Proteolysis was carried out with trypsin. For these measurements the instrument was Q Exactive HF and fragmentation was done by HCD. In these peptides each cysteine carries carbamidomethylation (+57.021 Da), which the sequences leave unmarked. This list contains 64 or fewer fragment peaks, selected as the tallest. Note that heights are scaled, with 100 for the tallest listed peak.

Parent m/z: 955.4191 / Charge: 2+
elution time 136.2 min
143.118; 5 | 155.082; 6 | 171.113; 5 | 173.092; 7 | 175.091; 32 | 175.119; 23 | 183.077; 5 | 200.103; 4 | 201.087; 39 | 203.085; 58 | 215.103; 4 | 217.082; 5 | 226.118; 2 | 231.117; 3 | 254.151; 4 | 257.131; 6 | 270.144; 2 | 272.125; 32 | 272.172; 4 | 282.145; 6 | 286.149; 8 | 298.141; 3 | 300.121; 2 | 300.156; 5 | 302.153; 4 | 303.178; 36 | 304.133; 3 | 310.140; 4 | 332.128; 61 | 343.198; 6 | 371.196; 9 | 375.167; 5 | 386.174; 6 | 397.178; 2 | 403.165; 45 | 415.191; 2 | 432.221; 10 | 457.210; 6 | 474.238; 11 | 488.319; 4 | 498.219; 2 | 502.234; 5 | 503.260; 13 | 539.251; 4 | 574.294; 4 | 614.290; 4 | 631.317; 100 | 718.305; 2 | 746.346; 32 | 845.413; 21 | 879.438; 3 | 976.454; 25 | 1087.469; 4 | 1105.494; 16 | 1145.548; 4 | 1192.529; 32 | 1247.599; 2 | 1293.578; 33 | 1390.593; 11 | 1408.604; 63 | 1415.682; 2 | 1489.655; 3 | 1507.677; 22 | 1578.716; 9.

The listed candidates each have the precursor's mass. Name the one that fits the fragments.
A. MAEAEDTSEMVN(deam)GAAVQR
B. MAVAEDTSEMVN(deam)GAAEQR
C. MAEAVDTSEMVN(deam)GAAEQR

C (MAEAVDTSEMVN(deam)GAAEQR). The b and y ion matches total 7 for A, 17 for B and 20 for C.

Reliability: 0.99
Fragment assignments: 143.12 -> internal AV-CO, 171.11 -> internal AV, 173.09 -> internal AE-CO, 175.09 -> a2+, 175.12 -> y1+, 183.08 -> internal AE-H2O, 200.10 -> internal GAA, 201.09 -> internal AE, 203.09 -> b2+, 215.10 -> internal VD, 217.08 -> internal DT, 231.12 -> internal MV, 272.13 -> internal AEA, 282.15 -> internal EAV-H2O, 286.15 -> y2-NH3+, 300.16 -> internal EAV, 303.18 -> y2+, 304.13 -> a3+, 332.13 -> b3+, 371.20 -> internal AEAV, 375.17 -> a4+, 403.17 -> b4+, 415.19 -> y3-NH3+, 432.22 -> y3+, 474.24 -> a5+, 502.23 -> b5+, 503.26 -> y4+, 574.29 -> y5+, 614.29 -> y6-NH3+, 631.32 -> y6+, 718.31 -> b7+, 746.35 -> y7+, 845.41 -> y8+, 976.45 -> y9+, 1105.49 -> y10+, 1192.53 -> y11+, 1293.58 -> y12+, 1390.59 -> y13-H2O+, 1408.60 -> y13+, 1489.66 -> y14-H2O+, 1507.68 -> y14+, 1578.72 -> y15+